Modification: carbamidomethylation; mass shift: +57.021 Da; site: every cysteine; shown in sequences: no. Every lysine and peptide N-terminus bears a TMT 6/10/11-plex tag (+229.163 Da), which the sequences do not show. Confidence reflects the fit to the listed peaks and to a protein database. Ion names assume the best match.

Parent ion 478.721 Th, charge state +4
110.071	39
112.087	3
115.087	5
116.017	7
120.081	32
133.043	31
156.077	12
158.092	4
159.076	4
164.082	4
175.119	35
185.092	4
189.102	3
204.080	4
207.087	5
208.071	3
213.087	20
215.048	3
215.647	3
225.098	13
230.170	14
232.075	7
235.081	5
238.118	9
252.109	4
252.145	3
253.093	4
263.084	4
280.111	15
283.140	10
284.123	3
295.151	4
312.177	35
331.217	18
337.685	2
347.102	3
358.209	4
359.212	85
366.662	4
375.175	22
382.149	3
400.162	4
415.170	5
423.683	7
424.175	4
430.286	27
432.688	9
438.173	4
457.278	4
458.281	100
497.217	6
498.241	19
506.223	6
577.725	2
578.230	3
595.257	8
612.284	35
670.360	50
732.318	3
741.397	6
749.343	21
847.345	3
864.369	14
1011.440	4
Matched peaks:
y1 175.119
y2 312.177
y4 498.241
y5 612.284
y6 749.343
y6²⁺ 375.175
y7 864.369
y7²⁺ 432.688
y8 1011.440
y8²⁺ 506.223
b1 359.212
b2 458.281
b4 670.360
b5 741.397
y1-NH3 158.092
y2-NH3 295.151
y5-NH3 595.257
y6-NH3 732.318
y6-NH3²⁺ 366.662
y7-NH3 847.345
y7-H2O²⁺ 423.683
y7-NH3²⁺ 424.175
y8-H2O²⁺ 497.217
y9-NH3²⁺ 577.725
a1 331.217
a2 430.286
internal PD-CO 185.092
internal AC-CO 204.080
internal PD 213.087
internal N(deam)H-CO 225.098
internal AC 232.075
internal HN 252.109
internal N(deam)H 253.093
internal PDA 284.123
internal DAC 347.102
internal FN(deam)H 400.162
internal HNGE 438.173
immonium H 110.071
immonium R-NH3 112.087
immonium F 120.081
immonium C(cam) 133.043
whole tag 230.170
y9-NH3²⁺+i 578.230
Peptide call: EVPDACFN(deam)HNGEHR
Est. probability: 99%
Calculated monoisotopic mass: 1910.8532 Da; Explained intensity: 87%; Bonds covered: 11 of 13; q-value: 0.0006; Protein's organism: Mus musculus

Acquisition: The sample was taken from Mus musculus. Conditions of this sample: material: primary lung fibroblasts; tmt channels: control, hypoosmotic, hyperosmotic, low temperature, high temperature (duplicates) mixed in one run. Enzymatic digestion was performed using trypsin. Tandem mass spectra were obtained on Q Exactive by means of HCD fragmentation.